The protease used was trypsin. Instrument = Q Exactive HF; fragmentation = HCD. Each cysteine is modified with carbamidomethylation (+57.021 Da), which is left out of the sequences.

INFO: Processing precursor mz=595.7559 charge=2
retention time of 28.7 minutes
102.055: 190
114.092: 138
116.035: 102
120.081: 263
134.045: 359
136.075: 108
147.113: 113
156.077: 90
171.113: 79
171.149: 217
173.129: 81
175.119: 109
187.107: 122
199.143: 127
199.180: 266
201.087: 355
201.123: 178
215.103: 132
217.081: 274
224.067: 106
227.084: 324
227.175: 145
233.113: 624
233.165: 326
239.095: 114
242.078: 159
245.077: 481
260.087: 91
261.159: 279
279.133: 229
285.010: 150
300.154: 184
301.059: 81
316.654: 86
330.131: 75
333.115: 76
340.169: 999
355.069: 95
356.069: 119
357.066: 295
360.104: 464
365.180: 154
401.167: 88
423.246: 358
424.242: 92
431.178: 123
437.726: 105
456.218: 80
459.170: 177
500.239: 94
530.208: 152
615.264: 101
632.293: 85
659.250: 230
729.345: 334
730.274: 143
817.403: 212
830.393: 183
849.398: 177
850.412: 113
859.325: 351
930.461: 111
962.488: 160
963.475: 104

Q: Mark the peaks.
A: 134.05 -> y1; 233.11 -> y2; 245.08 -> b2; 360.10 -> b3; 459.17 -> b4; 530.21 -> b5; 659.25 -> b6; 859.33 -> b8; 116.04 -> y1-H2O; 215.10 -> y2-H2O; 217.08 -> a2; 431.18 -> a4; 300.15 -> internal-VAE; 330.13 -> internal-EAE; 401.17 -> internal-AEAE; 102.06 -> immonium E

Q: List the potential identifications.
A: DEDVAEAEVVD, 99%

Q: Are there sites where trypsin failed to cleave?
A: None present.